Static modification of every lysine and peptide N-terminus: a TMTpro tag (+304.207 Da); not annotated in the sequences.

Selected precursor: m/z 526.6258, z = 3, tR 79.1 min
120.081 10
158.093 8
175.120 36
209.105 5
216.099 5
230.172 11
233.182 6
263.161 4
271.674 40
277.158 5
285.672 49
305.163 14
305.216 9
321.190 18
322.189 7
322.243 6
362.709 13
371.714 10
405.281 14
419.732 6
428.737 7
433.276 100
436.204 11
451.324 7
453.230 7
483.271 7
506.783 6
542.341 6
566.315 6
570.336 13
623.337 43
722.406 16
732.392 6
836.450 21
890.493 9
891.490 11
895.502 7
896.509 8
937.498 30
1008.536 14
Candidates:
* QHATNVGIMFR: almost certain
Molecular formula: C63[13C]7H113N19[15N]2O18S | Calculated monoisotopic mass: 1576.8469 Da | Precursor mass error: +5.5 ppm | Matched intensity: 80% | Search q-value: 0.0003 | Species: Mus musculus | Neutral mass: 1576.856 Da | Stretches of unproven order: none
Fragment annotation: 120.08 imm. F, 158.09 y1-NH3, 175.12 y1, 209.11 internal HA, 216.10 internal TN, 277.16 b2-NH3++, 285.67 b2++, 305.16 y2-NH3, 305.22 cleaved tag, 321.19 b3++, 322.19 y2, 362.71 b4-H2O++, 371.71 b4++, 405.28 a1, 419.73 b5-H2O++, 428.74 b5++, 433.28 b1, 436.20 y3-NH3, 453.23 y3, 506.78 b7++, 542.34 a2, 566.32 y4, 570.34 b2, 623.34 y5, 722.41 y6, 836.45 y7, 937.50 y8, 1008.54 y9

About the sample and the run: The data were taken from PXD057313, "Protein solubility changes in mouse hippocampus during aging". This one is from Mus musculus. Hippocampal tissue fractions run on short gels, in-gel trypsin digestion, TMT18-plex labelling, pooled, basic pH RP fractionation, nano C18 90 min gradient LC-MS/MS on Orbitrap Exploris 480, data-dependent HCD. The sample: run type: fraction series; material: hippocampus; fraction: 1. The proteins had been digested by trypsin. These are HCD spectra acquired on Orbitrap Exploris 480.